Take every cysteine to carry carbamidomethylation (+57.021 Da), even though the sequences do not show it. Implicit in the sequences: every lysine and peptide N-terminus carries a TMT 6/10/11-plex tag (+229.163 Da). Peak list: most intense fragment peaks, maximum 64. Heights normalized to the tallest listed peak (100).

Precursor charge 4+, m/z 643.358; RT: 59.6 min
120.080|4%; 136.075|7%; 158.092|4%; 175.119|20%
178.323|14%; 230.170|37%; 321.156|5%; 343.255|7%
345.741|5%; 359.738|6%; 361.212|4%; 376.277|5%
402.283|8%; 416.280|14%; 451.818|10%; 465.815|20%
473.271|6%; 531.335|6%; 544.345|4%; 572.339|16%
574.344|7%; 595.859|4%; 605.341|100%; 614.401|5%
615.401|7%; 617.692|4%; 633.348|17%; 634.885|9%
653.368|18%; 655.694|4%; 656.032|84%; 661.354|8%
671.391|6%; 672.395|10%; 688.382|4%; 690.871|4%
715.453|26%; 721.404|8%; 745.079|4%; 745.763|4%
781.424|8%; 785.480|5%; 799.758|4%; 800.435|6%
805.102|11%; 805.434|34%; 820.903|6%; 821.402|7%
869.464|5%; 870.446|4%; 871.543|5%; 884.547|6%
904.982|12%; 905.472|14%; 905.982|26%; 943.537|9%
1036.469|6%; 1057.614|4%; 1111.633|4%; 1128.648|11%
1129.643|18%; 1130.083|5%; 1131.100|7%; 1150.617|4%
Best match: MKLVMEDGKMDPVAYR 99%
Monoisotopic mass: 2569.4039 Da; Bond coverage: 13 of 15; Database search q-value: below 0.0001; Organism: Homo sapiens; Residues the ladder does not order: G8-M10
Marked peaks: 136.075 (Imm-Y), 158.092 (y1-NH3), 175.119 (y1), 230.170 (cleaved tag), 321.156 (y2-NH3), 359.738 (b2++), 361.212 (b1), 416.280 (b3++), 465.815 (b4++), 531.335 (b5++), 595.859 (b6++), 605.341 (y5), 617.692 (b10+++), 633.348 (y9++), 653.368 (b7++), 656.032 (b11+++), 661.354 (internal DGKM), 688.382 (b12+++), 721.404 (b13+++), 745.079 (b14+++), 820.903 (y12++), 821.402 (y12++ iso1)

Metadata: The origin of the sample is Homo sapiens. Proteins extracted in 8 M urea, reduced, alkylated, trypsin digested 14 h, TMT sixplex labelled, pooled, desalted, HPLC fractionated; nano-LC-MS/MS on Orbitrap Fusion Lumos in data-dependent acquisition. Protease for the digest: trypsin. Precursors were fragmented using HCD; instrument: Orbitrap Fusion Lumos.